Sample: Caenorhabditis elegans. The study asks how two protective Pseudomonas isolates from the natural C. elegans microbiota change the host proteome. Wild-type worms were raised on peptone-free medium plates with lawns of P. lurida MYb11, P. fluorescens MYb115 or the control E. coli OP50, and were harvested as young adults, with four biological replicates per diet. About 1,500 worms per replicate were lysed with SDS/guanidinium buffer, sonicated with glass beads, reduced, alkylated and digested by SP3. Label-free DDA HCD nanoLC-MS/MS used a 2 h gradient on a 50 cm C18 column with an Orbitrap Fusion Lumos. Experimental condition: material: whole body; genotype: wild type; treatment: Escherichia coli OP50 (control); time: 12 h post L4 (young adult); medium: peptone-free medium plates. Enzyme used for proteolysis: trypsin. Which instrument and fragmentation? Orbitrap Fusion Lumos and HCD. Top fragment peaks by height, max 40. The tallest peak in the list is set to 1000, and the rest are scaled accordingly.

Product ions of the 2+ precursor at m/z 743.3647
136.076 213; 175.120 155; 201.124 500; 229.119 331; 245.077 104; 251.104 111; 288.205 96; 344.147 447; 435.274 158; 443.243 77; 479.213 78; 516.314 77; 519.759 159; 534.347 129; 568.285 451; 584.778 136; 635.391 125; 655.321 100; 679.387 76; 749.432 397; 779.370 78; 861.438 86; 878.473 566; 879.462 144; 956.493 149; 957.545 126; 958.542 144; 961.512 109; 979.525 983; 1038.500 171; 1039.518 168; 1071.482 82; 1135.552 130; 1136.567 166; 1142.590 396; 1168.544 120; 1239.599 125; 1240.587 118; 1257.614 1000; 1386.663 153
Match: VEDYTENTVFLR
P(correct): 99%
Formula: C66H100N16O23 | Mass error: +0.1 ppm | Share of listed intensity explained: 68% | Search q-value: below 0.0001 | Source protein: PAW domain-containing protein (CELE_Y50D4B.4, A0A0K3ASH9)
Ion assignments: Imm-Y 136.076, y1 175.120, a2 201.124, b2 229.119, internal ED 245.077, y2 288.205, b3 344.147, y3 435.274, y4 534.347, y5 635.391, y6 749.432, y7 878.473, y8-H2O 961.512, y8 979.525, y9 1142.590, y10-H2O 1239.599, y10-NH3 1240.587, y10 1257.614, y11 1386.663